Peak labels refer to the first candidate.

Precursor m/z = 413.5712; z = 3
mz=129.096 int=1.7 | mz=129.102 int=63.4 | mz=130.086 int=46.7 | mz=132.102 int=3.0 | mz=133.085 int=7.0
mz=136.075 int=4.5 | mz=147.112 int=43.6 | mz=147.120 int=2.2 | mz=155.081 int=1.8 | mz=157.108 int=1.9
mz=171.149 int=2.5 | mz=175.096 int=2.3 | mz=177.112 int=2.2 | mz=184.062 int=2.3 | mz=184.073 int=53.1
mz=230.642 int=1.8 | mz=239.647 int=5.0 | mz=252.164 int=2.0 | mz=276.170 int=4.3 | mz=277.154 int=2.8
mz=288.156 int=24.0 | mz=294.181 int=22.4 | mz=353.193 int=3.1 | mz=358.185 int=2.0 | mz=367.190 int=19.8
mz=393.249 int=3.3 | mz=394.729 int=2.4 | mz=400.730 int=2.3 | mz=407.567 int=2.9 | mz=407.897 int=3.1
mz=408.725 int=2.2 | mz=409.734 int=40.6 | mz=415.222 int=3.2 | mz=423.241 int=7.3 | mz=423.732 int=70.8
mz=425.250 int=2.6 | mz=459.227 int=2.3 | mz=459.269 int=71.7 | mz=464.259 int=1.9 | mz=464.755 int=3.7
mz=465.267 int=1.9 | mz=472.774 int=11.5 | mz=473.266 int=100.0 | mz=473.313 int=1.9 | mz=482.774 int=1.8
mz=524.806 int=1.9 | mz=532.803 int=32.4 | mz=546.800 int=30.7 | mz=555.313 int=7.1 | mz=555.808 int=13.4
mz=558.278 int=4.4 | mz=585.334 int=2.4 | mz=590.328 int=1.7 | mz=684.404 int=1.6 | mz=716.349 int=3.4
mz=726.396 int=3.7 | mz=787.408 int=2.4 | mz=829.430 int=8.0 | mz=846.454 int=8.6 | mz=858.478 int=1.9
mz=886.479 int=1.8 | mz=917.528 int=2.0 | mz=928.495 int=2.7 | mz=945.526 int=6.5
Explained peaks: y(1)-H2O 129.10, y(1)-NH3 130.09, y(1) 147.11, b(3)++ 230.64, y(2)-H2O 276.17, y(2)-NH3 277.15, b(4)++ 288.16, y(2) 294.18, b(6)-H2O++ 358.19, b(6)++ 367.19, y(3) 393.25, parent-H2O+++ 407.57, parent-NH3+++ 407.90, b(7)-NH3++ 415.22, b(7)++ 423.73, b(8)-H2O++ 464.26, b(8)-NH3++ 464.76, b(8)++ 473.27, y(9)-H2O++ 532.80, b(9)++ 546.80, b(4)-NH3 558.28, b(6)-NH3 716.35, b(7)-NH3 829.43, b(7) 846.45, a(8) 917.53, b(8)-NH3 928.50, b(8) 945.53
Putative peptide: RFRDASLVFK 0.99
Formula: C57H91N17O14
Calculated mass: 1237.6931 Da
Precursor error: -1.1 ppm
Explained intensity: 65%
Backbone bonds with an ion: 6 of 9
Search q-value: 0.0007
Protein: ATP-binding cassette sub-family E member 1 (ABCE1, P61221)
Residues: 323-332
Taxon: Homo sapiens
Precursor neutral mass: 1237.692 Da
Stretches of unproven order: R1-R3, A5-S6

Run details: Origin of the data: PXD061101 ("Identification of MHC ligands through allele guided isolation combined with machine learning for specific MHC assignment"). Sampled organism(s): Homo sapiens. Sample details: strain: LP-1; material: cell line MHC class I immunopeptides; extract: 50% acetonitrile C18 elution. Measurement was carried out with no protease digestion. Instrument used: Q Exactive. Fragmentation used: HCD.